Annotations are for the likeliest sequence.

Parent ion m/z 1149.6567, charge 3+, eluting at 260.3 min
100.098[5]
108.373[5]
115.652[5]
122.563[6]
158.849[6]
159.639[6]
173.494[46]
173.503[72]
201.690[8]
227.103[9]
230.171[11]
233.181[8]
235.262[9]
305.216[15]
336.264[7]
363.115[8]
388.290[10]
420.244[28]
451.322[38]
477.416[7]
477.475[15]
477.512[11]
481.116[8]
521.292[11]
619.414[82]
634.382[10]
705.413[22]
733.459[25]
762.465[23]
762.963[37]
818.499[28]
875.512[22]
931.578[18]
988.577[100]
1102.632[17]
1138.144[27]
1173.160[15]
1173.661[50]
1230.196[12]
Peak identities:
y1 +K[+304.2071] 451.322
y3 +PA 619.414
y4 +N 733.459
y7 +PSA 988.577
b1 +[+304.2071]-D 420.244
b2 +T 521.292
b3 +I 634.382
b4 +A 705.413
b5 +L 818.499
b6 +L 931.578
b8^2 +C[+57.0215]K[+304.2071] 762.465
b10^2 +PE 875.512
b15^2 1138.144
b16^2 +A 1173.661
b17^2 +I 1230.196
internal-PE 227.103
tag ion 305.216
b8^2 M+1 762.963
Top candidate: [+304.2071]-DTIALLC[+57.0215]K[+304.2071]PEPELN[+0.9840]AAIPSANPAK[+304.2071]
Reliability: more likely than not, 65%
Other possibilities: [+304.2071]-DTIALLC[+57.0215]K[+304.2071]PEPELNAAIPSANPAK[+304.2071] isolated at M+1 (less likely, 30%)
The extra dalton could be deamidation or an isotope peak.
Precursor neutral mass: 3445.948 Da

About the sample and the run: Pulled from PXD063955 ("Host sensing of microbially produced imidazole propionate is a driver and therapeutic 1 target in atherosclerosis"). The origin of the sample is Mus musculus. The protein sample was treated with trypsin for digestion. Fragmentation by HCD; spectra measured on Orbitrap Fusion.